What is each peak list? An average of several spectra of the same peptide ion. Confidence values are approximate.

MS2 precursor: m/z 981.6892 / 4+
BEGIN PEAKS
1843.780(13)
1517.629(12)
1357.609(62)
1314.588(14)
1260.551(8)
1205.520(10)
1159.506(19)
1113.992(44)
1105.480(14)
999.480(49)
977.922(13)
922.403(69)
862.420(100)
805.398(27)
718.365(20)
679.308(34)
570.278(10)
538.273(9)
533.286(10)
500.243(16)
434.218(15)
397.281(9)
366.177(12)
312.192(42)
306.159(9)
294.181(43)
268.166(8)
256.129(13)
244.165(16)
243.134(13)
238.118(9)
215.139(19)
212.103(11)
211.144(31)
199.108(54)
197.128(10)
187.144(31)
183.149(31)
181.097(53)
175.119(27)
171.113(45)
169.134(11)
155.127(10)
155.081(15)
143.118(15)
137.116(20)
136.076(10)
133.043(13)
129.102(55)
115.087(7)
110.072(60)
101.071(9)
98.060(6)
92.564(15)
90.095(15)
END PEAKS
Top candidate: IPTLEEC[+57.0215]DVCHGSGAKPGTQPQTC[+57.0215]PTC[+57.0215]HGSGQVQMR
Reliability: fairly high
Alternatives: none close
Monoisotopic mass: 3922.7277 Da
Matched intensity: 80%
Backbone bonds with an ion: 16 of 35
Organism: Escherichia coli
Order taken from the database: I1-P2, L4-K16, P17-Q20, P21-T23, G31-Q32
Labelled peaks: y8 = 862.420, y16(2+) = 922.403, y12 = 1357.609, immonium H = 110.072, int. PT = 199.108, int. PT-H2O = 181.097, y9 = 999.480, int. PT-CO = 171.113, y20(2+) = 1113.992, b3-H2O = 294.181, b3 = 312.192, y12(2+) = 679.308, a2 = 183.149, b2 = 211.144, int. TL-CO = 187.144, y7 = 805.398, y1 = 175.119, y6 = 718.365, y10 = 1159.506, int. TL = 215.139, y9(2+) = 500.243, int. PG = 155.081, y3 = 434.218, y20-NH3(2+) = 1105.480, int. LE = 243.134, y17-NH3(2+) = 977.922, int. PGT = 256.129, immonium C(cam) = 133.043, y13 = 1517.629, y4 = 533.286, int. PTLEE = 570.278, int. TL-H2O = 197.128, y2 = 306.159, immonium Q = 101.071, int. PGT-H2O = 238.118, y11 = 1260.551

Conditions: The sample analysed here came from Escherichia coli. Fragmentation type: HCD.